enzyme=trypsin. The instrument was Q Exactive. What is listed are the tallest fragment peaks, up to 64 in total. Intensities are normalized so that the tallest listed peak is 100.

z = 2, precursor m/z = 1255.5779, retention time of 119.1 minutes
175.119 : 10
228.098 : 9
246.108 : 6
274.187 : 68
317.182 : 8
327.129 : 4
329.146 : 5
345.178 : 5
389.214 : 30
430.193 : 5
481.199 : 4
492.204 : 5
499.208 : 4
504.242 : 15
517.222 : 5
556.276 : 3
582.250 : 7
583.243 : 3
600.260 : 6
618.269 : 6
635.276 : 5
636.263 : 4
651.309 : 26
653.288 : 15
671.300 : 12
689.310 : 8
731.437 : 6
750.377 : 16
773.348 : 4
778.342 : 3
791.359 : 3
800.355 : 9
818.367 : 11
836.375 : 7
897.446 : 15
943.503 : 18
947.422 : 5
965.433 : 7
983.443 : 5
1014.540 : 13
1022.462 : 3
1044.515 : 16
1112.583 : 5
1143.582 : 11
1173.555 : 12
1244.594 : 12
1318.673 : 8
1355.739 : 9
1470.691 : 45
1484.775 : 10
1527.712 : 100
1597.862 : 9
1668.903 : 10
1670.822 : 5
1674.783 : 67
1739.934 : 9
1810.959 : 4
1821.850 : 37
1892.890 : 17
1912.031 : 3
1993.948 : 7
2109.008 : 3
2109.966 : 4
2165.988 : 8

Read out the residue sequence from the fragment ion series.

The precursor is at m/z 1255.5779, its charge is 2+, and its neutral mass is 2509.141 Da.

y series, read from the C-terminus, starting from water plus a proton (19.018):
y1 175.119: +156.101 = R
y2 274.187: +99.068 = V
y3 389.214: +115.027 = D
y4 504.242: +115.028 = D
y5 651.309: +147.067 = F
y6 750.377: +99.068 = V
y7 897.446: +147.069 = F
y8 1044.515: +147.069 = F
y9 1173.555: +129.040 = E
y10 1244.594: +71.039 = A
y12 1470.691: +226.097 = possibly E + P
y13 1527.712: +57.021 = G
y14 1674.783: +147.071 = F
y15 1821.850: +147.067 = F
y16 1892.890: +71.040 = A
y17 1993.948: +101.058 = T
y19 2165.988: +172.040 = possibly D + G
Gap between the last y ion and the whole peptide (MH+): 344.16 = a gap, left open

Reading the b ions from the N-terminus, with a proton (1.007) as the start:
b(n) 246.108: +245.101 = possibly M + N
b(n) 345.178: +99.070 = V
b(n) 517.222: +172.044 = possibly D + G
b(n) 618.269: +101.047 = T
b(n) 689.310: +71.041 = A
b(n) 836.375: +147.065 = F
b(n) 983.443: +147.068 = F

Combined: <245.101>V<172.044>TAFFG<226.097>AEFFVFDDVR. These steps give only the mass of each gap.

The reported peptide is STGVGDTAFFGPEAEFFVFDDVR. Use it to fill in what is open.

STG weighs 245.101, for the gap of 245.101.
GD weighs 172.048, for the gap of 172.044.
PE weighs 226.095, for the gap of 226.097.
The whole peptide comes to 2509.144 Da, against 2509.141 measured.

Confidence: confident, 99%
Peak annotations:
- y(1), 175.119
- y(2), 274.187
- y(3), 389.214
- y(4), 504.242
- y(5), 651.309
- y(6), 750.377
- y(7), 897.446
- y(8), 1044.515
- y(9), 1173.555
- y(10), 1244.594
- y(12), 1470.691
- y(13), 1527.712
- y(14), 1674.783
- y(15), 1821.850
- y(16), 1892.890
- y(17), 1993.948
- y(19), 2165.988
- b(3), 246.108
- b(4), 345.178
- b(6), 517.222
- b(7), 618.269
- b(8), 689.310
- b(9), 836.375
- b(10), 983.443
- b(3)-18, 228.098
- b(7)-18, 600.260
- b(8)-18, 671.300
- b(9)-18, 818.367
- b(10)-18, 965.433
- b(11)-18, 1022.462
- a(4), 317.182
- GVGD internal, 329.146